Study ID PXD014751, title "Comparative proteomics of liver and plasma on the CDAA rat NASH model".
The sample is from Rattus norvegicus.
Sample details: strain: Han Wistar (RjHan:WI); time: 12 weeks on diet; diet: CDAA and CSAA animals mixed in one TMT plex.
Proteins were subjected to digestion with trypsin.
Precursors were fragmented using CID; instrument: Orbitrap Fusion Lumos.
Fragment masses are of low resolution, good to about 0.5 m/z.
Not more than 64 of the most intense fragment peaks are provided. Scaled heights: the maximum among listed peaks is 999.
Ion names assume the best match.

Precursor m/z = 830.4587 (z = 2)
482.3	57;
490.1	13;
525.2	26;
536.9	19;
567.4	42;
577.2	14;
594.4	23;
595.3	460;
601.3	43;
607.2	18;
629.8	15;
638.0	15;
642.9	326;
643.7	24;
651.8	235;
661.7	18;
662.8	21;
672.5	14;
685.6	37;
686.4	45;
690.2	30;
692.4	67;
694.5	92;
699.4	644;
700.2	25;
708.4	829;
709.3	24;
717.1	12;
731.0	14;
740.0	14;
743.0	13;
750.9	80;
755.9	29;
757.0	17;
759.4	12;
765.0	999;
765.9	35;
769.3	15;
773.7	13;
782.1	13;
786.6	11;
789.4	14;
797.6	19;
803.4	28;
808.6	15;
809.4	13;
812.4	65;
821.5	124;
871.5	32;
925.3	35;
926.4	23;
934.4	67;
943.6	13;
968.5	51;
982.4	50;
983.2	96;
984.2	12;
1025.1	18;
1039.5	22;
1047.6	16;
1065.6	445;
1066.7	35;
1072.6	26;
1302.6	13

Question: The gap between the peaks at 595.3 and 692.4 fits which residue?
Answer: The match is proline (P): gap 97.1, residue mass 97.1.

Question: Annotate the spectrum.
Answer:
y8: 871.5
y9 +P: 968.5
y10 +P: 1065.6
b2 +[TMT6plex]-DH: 482.3
b3 +L: 595.3
b4 +P: 692.4
b8: 1072.6
b9++ +E: 601.3
b10++ +T: 651.8
b11++ +L: 708.4
b12++ +I: 765.0
b10-H2O++: 642.9
a3: 567.4
y6-H2O or b11-H2O++: 699.4
p-H2O++: 821.5
y10 isotope: 1066.7

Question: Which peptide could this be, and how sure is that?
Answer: [TMT6plex]-DHLPPPGEETLIL (very high, 99%)

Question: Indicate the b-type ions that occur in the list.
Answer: b2, b3, b4, b8, b9, b10, b11 and b12.

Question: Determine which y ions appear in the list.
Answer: y8, y9 and y10.

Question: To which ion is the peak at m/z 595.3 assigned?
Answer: m/z 595.3 is labelled b3, which refers to the first 3 residues (DHL), charge 1+.